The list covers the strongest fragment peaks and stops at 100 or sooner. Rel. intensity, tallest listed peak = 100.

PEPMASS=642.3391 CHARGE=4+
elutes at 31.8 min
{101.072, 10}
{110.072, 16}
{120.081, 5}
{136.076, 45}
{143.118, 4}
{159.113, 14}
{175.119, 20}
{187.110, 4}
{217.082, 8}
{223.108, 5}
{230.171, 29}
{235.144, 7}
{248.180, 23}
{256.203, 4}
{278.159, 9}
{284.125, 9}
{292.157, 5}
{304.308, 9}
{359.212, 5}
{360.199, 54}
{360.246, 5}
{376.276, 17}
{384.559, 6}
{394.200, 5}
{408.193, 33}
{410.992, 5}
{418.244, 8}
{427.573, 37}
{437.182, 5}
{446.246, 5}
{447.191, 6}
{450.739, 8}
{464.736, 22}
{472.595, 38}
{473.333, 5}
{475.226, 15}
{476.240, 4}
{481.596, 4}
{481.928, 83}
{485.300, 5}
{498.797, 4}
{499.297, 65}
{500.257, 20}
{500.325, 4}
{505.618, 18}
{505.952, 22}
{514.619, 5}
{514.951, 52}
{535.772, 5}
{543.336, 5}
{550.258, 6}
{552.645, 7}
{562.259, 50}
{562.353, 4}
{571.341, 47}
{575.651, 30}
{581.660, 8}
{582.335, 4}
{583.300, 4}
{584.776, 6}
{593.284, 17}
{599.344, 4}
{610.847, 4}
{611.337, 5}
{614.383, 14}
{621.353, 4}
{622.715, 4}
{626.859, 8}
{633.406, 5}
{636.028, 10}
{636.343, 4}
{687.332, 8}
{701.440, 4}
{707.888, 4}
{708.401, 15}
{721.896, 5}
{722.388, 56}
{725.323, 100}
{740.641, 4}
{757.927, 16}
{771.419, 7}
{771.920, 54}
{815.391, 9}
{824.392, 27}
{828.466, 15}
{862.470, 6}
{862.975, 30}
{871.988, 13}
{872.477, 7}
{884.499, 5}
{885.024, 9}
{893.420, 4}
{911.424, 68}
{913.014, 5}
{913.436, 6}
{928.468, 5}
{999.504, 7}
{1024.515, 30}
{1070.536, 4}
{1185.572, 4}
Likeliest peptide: [TMT6plex]-ESHGK[TMT6plex]PGEYVLSVYSDGQR
Conf.: almost certain, 99%
Modifications: a TMT 6/10/11-plex tag on the N-terminus and a TMT 6/10/11-plex tag on K5; Chemical formula: C107[13C]8H178N28[15N]2O36; Error: +1.7 ppm; Share of listed intensity explained: 60%; Order not fixed by the main ion series: G4-K5, P6-G7, G17-Q18
Fragment assignments: 175.119 (y1), 360.199 (y3), 475.226 (y4), 562.259 (y5), 725.323 (y6), 824.392 (y7), 911.424 (y8), 1024.515 (y9), 359.212 (b1), 446.246 (b2), 583.300 (b3), 292.157 (b3^2), 499.297 (b5^2), 384.559 (b7^3), 427.573 (b8^3), 722.388 (b9^2), 481.928 (b9^3), 771.920 (b10^2), 514.951 (b10^3), 828.466 (b11^2), 552.645 (b11^3), 871.988 (b12^2), 581.660 (b12^3), 893.420 (y8-H2O), 862.975 (b12-H2O^2), 159.113 (internal-SV-CO), 187.110 (internal-SV), 284.125 (internal-PGE), 447.191 (internal-PGEY), 101.072 (Q immonium), 110.072 (H immonium), 136.076 (Y immonium), 230.171 (intact tag)

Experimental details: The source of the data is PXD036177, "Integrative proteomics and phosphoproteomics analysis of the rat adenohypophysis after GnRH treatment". This one is from Rattus norvegicus. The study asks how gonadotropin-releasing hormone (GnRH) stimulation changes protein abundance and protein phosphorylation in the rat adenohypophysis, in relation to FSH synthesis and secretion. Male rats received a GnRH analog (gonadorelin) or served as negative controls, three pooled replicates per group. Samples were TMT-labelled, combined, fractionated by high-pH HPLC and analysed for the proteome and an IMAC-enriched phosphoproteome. Sample conditions: material: adenohypophysis; multiplexed conditions: negative control and GnRH (gonadorelin) treated. Protease for the digest: trypsin. Spectra were recorded on Q Exactive HF using HCD fragmentation.